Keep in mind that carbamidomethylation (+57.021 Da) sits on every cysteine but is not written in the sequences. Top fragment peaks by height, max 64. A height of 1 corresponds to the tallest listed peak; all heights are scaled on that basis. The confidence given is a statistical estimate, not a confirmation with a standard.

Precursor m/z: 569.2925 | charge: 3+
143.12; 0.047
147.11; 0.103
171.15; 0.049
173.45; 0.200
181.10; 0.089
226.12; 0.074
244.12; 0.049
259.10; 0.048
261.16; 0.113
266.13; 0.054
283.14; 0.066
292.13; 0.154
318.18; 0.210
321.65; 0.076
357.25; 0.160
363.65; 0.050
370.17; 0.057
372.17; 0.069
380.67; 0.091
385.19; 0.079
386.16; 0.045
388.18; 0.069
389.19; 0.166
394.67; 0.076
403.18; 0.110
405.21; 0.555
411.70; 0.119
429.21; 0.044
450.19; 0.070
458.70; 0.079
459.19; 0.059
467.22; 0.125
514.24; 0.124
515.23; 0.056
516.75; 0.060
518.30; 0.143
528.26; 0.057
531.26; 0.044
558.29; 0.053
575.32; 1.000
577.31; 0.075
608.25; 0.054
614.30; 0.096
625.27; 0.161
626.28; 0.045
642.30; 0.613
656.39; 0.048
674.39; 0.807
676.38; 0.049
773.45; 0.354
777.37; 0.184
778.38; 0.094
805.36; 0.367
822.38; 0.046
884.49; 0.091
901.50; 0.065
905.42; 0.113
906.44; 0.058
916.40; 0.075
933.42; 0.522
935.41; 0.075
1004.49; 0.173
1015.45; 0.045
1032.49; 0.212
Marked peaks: y1 (147.11), internal-SGN (259.10), y2 (261.16), internal-QY (292.13), y3 (318.18), b5^2+ (321.65), b3 (385.19), y4-NH3 (388.18), b6-NH3^2+ (394.67), b6^2+ (403.18), y4 (405.21), b7-NH3^2+ (458.70), b7^2+ (467.22), b4 (514.24), b8^2+ (516.75), y5 (518.30), y6-NH3 (558.29), y6 (575.32), a5 (614.30), b5-NH3 (625.27), b5 (642.30), y7 (674.39), y8 (773.45), a6 (777.37), b6 (805.36), y9-NH3 (884.49), a7 (905.42), b7-NH3 (916.40), b7 (933.42), a8 (1004.49), b8-NH3 (1015.45), b8 (1032.49)
Sequence: NNREQYQVVGISGNK
Estimated confidence: 0.99
Could also be: n/a
Modified residues: none | Molecular formula: C71H116N24O25 | Calculated mass: 1704.8543 Da | Precursor mass error: +0.8 ppm | Explained intensity: 75% | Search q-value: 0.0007 | Source protein: 1-deoxy-D-xylulose 5-phosphate reductoisomerase (dxr, Q8R622) | Residues: 23-37 | Organism: Fusobacterium nucleatum

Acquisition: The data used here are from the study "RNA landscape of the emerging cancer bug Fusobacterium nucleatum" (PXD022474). Sample organism: Fusobacterium nucleatum subsp. nucleatum ATCC 23726. Recorded for this sample: strain: ATCC 23726. Peptides were produced with trypsin as the protease. Peptides were fragmented with HCD and the spectra were recorded on Orbitrap Fusion.